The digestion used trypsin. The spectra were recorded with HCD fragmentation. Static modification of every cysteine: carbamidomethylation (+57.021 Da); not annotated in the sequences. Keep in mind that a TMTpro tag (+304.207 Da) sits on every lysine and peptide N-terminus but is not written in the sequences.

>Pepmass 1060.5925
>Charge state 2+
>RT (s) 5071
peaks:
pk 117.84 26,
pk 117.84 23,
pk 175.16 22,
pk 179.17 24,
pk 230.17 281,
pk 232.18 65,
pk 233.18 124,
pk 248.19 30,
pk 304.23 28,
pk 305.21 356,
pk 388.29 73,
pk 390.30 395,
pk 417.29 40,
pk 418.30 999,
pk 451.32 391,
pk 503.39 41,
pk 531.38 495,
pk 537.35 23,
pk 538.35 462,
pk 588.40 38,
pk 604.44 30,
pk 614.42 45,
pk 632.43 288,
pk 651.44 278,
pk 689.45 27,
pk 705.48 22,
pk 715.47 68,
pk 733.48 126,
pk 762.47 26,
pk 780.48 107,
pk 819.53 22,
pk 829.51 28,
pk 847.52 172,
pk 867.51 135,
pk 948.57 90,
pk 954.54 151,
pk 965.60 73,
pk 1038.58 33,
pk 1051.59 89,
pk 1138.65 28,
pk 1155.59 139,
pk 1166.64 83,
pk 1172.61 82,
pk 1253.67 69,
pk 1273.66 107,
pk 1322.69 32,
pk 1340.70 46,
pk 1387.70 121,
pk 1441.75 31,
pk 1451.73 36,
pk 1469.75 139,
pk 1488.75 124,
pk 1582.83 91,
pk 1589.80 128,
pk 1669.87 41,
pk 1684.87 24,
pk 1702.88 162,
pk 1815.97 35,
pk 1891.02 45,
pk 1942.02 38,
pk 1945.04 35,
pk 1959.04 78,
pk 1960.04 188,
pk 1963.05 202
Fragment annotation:
305.21	tag ion
390.30	a1
418.30	b1
451.32	y1
503.39	a2
531.38	b2
538.35	y2
604.44	a3
614.42	b3-H2O
632.43	b3
651.44	y3
705.48	a4
715.47	b4-H2O
733.48	b4
762.47	y4-H2O
780.48	y4
819.53	a5
829.51	b5-H2O
847.52	b5
867.51	y5
948.57	b6
954.54	y6
1051.59	precursor-H2O^2
1138.65	a7
1155.59	y7-NH3
1166.64	b7
1172.61	y7
1253.67	b8
1273.66	y8
1322.69	b9-H2O
1340.70	b9
1387.70	y9
1441.75	a10
1451.73	b10-H2O
1469.75	b10
1488.75	y10
1582.83	b11
1589.80	y11
1669.87	b12
1684.87	y12-H2O
1702.88	y12
Peptide candidates: {"ILTTNTW(diox)SSELSK": "90%"}
Mods: dioxidation on W7
Theoretical neutral mass: 2119.1658 Da
Mass error: +2.2 ppm
Matched intensity: 80%
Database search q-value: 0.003
From protein: UDP-glucose 6-dehydrogenase (UGDH, O60701)
Taxon: Homo sapiens
Observed mass: 2119.170 Da